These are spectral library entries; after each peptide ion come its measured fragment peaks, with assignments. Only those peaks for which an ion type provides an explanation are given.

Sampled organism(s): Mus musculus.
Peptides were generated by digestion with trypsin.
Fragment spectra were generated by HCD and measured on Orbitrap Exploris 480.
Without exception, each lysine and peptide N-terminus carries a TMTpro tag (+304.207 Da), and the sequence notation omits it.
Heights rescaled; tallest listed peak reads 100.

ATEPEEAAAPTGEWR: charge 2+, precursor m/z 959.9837
159.0925 11 imm W
175.1200 44 y(1)+
305.2159 22 intact tag
344.1736 15 y(2)-NH3+
348.2583 25 a(1)+
356.1475 15 internal EPE
361.2005 73 y(2)+
376.2536 71 b(1)+
385.1740 16 internal PTGE
427.1844 8 internal PEEA
477.3025 36 b(2)+
498.2212 7 internal PEEAA
547.2663 8 y(4)+
578.3506 28 a(3)+
588.3348 13 b(3)-H2O+
606.3456 100 b(3)+
728.3411 28 y(6)-NH3+
745.3671 45 y(6)+
816.4049 20 y(7)+
832.4429 13 b(5)+
887.4429 16 y(8)+
888.4458 17 y(8)+ 13C
1032.5232 13 b(7)+
1033.5266 16 b(7)+ 13C
1087.5234 21 y(10)+
1103.5599 18 b(8)+
1104.5638 23 b(8)+ 13C
1174.5986 22 b(9)+
1175.6021 26 b(9)+ 13C
1313.6204 80 y(12)+
1543.7135 16 y(14)+
Confidence in the match: 99%

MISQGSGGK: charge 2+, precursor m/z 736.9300
305.2159 42 intact tag
408.2625 22 a(1)+
436.2578 100 b(1)+
451.3229 21 y(1)+
508.3448 15 y(2)+
521.3478 15 a(2)+
549.3434 58 b(2)+
565.3674 23 y(3)+
636.3744 21 b(3)+
652.3986 19 y(4)+
709.4207 52 y(5)+
764.4354 15 b(4)+
820.4542 11 y(6)-NH3+
821.4564 21 b(5)+
837.4797 9 y(6)+
908.4900 12 b(6)+
924.5134 43 y(7)+
965.5114 6 b(7)+
1022.5322 10 b(8)+
1037.5980 27 y(8)+
Confidence in the match: 99%

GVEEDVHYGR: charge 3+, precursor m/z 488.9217
136.0765 15 imm Y
175.1202 51 y(1)+
215.1159 7 y(2)-NH3+
232.1422 29 y(2)+
237.1366 14 internal VH
266.6371 64 y(4)++
273.1371 8 internal HY-CO
301.1316 15 internal HY
305.2166 23 intact tag
316.1710 9 y(5)++
352.1636 9 internal DVH
362.2380 41 b(1)+
378.1806 9 y(3)-NH3+
395.2064 100 y(3)+
433.3120 21 a(2)+
461.3072 58 b(2)+
515.2392 8 y(4)-NH3+
532.2662 85 y(4)+
562.3557 7 a(3)+
590.3511 49 b(3)+
631.3350 34 y(5)+
719.3948 14 b(4)+
746.3643 24 y(6)+
834.4227 65 b(5)+
875.4071 15 y(7)+
905.4954 7 a(6)+
933.4915 18 b(6)+
986.4365 7 y(8)-H2O+
1004.4489 12 y(8)+
1005.4542 14 y(8)+ 13C
1103.5162 9 y(9)+
Confidence in the match: 99%

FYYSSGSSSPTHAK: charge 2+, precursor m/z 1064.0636
305.2151 25 intact tag
424.2902 22 a(1)+
451.3233 57 y(1)+
452.2867 75 b(1)+
522.3615 82 y(2)+
587.3555 20 a(2)+
615.3510 60 b(2)+
659.4219 61 y(3)+
750.4216 14 a(3)+
760.4698 12 y(4)+
778.4164 40 b(3)+
857.5236 100 y(5)+
865.4482 23 b(4)+
924.4851 7 a(5)+
944.5572 26 y(6)+
952.4766 15 b(5)+
1009.5062 11 b(6)+
1013.5807 7 y(7)-H2O+
1031.5894 16 y(7)+
1055.0571 14 p-H2O++
1078.5239 5 b(7)-H2O+
1096.5392 14 b(7)+
1118.6239 13 y(8)+
1155.5728 6 a(8)+
1165.5583 10 b(8)-H2O+
1175.6437 20 y(9)+
1183.5675 19 b(8)+
1242.6077 12 a(9)+
1244.6687 6 y(10)-H2O+
1252.5896 18 b(9)-H2O+
1262.6735 16 y(10)+
1270.6016 35 b(9)+
1349.7122 35 y(11)+
1450.6912 6 b(11)-H2O+
1468.7076 12 b(11)+
1469.7053 18 b(11)+ 13C
1512.7759 24 y(12)+
1577.7733 16 a(12)+
1605.7617 22 b(12)+
1675.8428 24 y(13)+
Confidence in the match: 99%